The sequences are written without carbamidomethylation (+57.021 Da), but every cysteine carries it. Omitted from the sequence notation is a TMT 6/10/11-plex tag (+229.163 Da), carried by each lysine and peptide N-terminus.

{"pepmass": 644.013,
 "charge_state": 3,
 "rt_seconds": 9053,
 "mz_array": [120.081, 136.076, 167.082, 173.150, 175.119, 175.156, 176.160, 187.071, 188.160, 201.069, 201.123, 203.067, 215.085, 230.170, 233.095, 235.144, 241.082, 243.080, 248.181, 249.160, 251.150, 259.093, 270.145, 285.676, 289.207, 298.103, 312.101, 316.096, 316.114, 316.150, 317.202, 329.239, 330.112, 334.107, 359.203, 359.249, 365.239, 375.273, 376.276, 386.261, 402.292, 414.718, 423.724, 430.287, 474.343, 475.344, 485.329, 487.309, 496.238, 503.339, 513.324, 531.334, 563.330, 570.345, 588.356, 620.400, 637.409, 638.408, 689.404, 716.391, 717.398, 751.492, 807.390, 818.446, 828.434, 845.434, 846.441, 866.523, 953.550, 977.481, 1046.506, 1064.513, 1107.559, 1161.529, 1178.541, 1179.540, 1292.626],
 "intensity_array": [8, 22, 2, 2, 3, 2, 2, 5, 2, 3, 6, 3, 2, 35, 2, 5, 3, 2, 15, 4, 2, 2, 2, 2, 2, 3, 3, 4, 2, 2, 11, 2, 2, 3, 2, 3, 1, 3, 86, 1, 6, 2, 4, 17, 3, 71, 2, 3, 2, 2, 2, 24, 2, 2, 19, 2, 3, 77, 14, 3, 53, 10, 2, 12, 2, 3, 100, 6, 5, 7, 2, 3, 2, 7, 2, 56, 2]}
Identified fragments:
y_1 +K 376.276
y_2 +V 475.344
y_3 +Y 638.408
y_4 +I 751.492
y_5 +D 866.523
y_6 +S 953.550
b_1 +S 317.202
b_2 +I 430.287
b_3 +T 531.334
b_4 +G 588.356
b_5 +E 717.398
b_6 +E 846.441
b_7 +M 977.481
b_8 +S 1064.513
b_9 +D 1179.540
b_10 +I 1292.626
y_1-NH3 359.249
y_3-H2O 620.400
b_3-H2O 513.324
b_4-H2O 570.345
b_6-H2O 828.434
b_8-H2O 1046.506
b_9-H2O 1161.529
a_1 289.207
a_2 402.292
a_3 503.339
a_5 689.404
a_6 818.446
int. GE 187.071
int. SD 203.067
int. EE-H2O 241.082
int. EE 259.093
int. GEE-H2O 298.103
int. MSD-H2O 316.096
int. GEE 316.114
int. SDI 316.150
int. MSD 334.107
immonium Y 136.076
cleaved tag 230.170
Top candidate: SITGEEMSDIYVK
Confidence: 99%
Not ruled out: nothing close
Modifications: only the fixed ones
Molecular formula: C79[13C]8H142N16[15N]2O28S
Monoisotopic mass: 1929.0171 Da
Bonds covered: 12 of 12
Species: Homo sapiens

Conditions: This one is from Homo sapiens. Conditions of this sample: material: lung tissue; clinical group: never-smoker lung adenocarcinoma without EGFR or ALK alteration; extract: tryptic peptides, high-pH reversed-phase fraction, global proteome; fraction: 10. Proteolysis: trypsin. Note that the data were acquired on Q Exactive with HCD fragmentation.